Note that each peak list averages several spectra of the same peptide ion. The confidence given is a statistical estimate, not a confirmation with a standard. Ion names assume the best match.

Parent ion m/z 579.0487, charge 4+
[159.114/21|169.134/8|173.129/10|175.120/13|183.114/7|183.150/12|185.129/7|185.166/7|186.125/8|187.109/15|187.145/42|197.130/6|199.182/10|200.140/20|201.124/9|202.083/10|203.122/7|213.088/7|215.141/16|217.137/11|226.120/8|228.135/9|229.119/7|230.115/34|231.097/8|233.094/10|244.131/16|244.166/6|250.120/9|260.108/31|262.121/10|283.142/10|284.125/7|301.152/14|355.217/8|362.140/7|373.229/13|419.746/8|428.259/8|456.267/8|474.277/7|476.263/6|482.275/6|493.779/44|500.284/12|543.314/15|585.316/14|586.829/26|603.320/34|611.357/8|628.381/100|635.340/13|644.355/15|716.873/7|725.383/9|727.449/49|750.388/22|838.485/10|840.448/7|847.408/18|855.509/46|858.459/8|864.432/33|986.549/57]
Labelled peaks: int(SV-28) 159.114, int(VP-28) 169.134, int(SV) 187.109, int(VP) 197.130, int(QV-28) 200.140, int(VE-28) 201.124, int(NS) 202.083, int(TE-18) 213.088, int(QV) 228.135, int(VE) 229.119, int(TE) 231.097, int(MT) 233.094, int(MQ) 260.108, int(FN) 262.121, int(NSV-18) 283.142, int(NSV) 301.152, b3-18 355.217, int(MTE) 362.140, b3 373.229, y7-17^2 419.746, y7^2 428.259, b4-18 456.267, b4 474.277, int(PRVE) 482.275, y8^2 493.779, y9^2 543.314, y10^2 586.829, b5 603.320, y5-17 611.357, y5 628.381, y11-17^2 635.340, y12-17^2 716.873, y12^2 725.383, y6 727.449, b6 750.388, y7-17 838.485, b7-17 847.408, y7 855.509, b7 864.432, y8 986.549
Best match: KLMTEFNYNSVMQVPRVEK
Match probability: 0.99
Not ruled out: -
Modified residues: none; Elemental formula: C102H165N27O30S2; Monoisotopic mass: 2312.1657 Da; Intensity explained: 72%; Source protein: Large ribosomal subunit protein uL5 (rplE, P62399); Position in protein: 15-33; Taxon: Escherichia coli; Residues whose order the peaks leave open: K1-M3, Y8-N9, P15-K19

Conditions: organism=Escherichia coli. Fragmentation was done with HCD.